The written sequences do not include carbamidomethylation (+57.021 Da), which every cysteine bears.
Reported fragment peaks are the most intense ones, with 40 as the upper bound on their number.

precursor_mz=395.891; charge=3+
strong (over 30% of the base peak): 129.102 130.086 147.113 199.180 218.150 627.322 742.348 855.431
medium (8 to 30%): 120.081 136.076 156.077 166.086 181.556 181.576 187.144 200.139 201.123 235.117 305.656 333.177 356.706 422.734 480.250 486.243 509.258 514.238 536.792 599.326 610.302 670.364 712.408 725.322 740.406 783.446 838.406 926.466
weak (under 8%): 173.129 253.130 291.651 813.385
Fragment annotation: y1-H2O (129.102), y1-NH3 (130.086), y1 (147.113), a2 (199.180), y2-H2O (200.139), y2-NH3 (201.123), y2 (218.150), y3 (333.177), y8(2+) (422.734), y9(2+) (480.250), y10(2+) (536.792), a7 (712.408), b7 (740.406)
Assignment: LLDRGGQIDAK
Confidence in the match: 0.99
Alternatives: -
Modified residues: none | Formula: C50H88N16O17 | Calculated monoisotopic mass: 1184.6513 Da | Explained intensity: 45% | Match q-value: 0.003 | Protein: Ankyrin-2 (ANK2, Q01484) | Species: Homo sapiens | Specificity: one end was not made by the enzyme | Order taken from the database: R4-Q7

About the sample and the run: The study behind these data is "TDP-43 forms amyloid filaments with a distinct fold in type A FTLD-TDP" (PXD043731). In terms of species, the sample is from Homo sapiens. Cleaved with chymotrypsin. The instrument in this experiment was Orbitrap Eclipse; ions were fragmented by HCD.